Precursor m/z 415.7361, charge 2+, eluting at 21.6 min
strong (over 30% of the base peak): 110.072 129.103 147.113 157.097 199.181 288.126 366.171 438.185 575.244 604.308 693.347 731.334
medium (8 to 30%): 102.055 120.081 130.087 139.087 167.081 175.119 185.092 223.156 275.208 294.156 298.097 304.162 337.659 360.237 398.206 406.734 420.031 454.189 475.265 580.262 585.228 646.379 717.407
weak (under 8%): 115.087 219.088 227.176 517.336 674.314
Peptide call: [Acetyl]-AAEELKK, 85%
PTMs: acetylation on the N-terminus
Mass error: +3.7 ppm
Matched intensity: 30%
Order not shown by the fragments: E4-L5
Fragment ions:
  147.11 y1
  275.21 y2
  517.34 y4
  646.38 y5
  717.41 y6
  185.09 b2
  129.10 y1-H2O
  130.09 y1-NH3
  167.08 b2-H2O
  157.10 a2
  406.73 prec-H2O^2
  102.06 E immonium

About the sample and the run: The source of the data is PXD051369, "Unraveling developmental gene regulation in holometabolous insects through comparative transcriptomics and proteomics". The sample analysed here came from Bombyx mori. Sample conditions: material: whole animal; time: pupa, day 3 post-pupation; stage: pupa. Peptides were produced with trypsin as the protease. Run on Orbitrap Exploris 480, fragmented with HCD.